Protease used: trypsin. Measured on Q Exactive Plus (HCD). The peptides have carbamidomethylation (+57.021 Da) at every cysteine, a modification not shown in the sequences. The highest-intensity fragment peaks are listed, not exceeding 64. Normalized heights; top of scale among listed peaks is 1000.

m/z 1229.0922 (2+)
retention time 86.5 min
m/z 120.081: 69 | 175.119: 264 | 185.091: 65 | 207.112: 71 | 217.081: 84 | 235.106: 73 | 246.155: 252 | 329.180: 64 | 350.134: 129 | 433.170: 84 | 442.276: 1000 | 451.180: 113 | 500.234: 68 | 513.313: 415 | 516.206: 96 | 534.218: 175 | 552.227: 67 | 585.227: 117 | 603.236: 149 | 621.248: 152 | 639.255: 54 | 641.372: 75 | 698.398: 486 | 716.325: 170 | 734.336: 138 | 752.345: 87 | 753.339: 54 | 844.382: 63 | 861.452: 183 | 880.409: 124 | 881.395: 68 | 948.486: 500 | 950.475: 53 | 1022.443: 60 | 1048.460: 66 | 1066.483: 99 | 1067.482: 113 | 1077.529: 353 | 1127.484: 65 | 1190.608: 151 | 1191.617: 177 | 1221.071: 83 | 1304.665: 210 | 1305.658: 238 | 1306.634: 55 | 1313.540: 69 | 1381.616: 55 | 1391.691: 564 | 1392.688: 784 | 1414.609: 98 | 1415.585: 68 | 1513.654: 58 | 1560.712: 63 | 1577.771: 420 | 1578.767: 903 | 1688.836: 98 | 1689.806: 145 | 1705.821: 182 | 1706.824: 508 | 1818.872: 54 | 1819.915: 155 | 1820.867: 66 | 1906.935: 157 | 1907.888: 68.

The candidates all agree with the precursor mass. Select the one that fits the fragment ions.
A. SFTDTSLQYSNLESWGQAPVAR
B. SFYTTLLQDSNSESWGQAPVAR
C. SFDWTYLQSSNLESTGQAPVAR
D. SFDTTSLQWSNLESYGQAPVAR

SFDTTSLQWSNLESYGQAPVAR, option D. b and y ions that find a matching peak: 14 for A, 8 for B, 8 for C and 22 for D.

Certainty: high
Fragment matches: 175.12 = y1 +R; 246.16 = y2 +A; 442.28 = y4 +PV; 513.31 = y5 +A; 641.37 = y6 +Q; 698.40 = y7 +G; 861.45 = y8 +Y; 948.49 = y9 +S; 1077.53 = y10 +E; 1190.61 = y11 +L; 1304.67 = y12 +N; 1391.69 = y13 +S; 1577.77 = y14 +W; 1705.82 = y15 +Q; 235.11 = b2 +SF; 350.13 = b3 +D; 451.18 = b4 +T; 552.23 = b5 +T; 639.26 = b6 +S; 752.35 = b7 +L; 880.41 = b8 +Q; 1066.48 = b9 +W; 433.17 = b4-H2O; 534.22 = b5-H2O; 621.25 = b6-H2O; 734.34 = b7-H2O; 1048.46 = b9-H2O; 207.11 = a2; 217.08 = DT internal; 329.18 = SLQ internal; 120.08 = imm F; 1067.48 = b9 M+1; 1191.62 = y11 M+1; 1305.66 = y12 M+1; 1392.69 = y13 M+1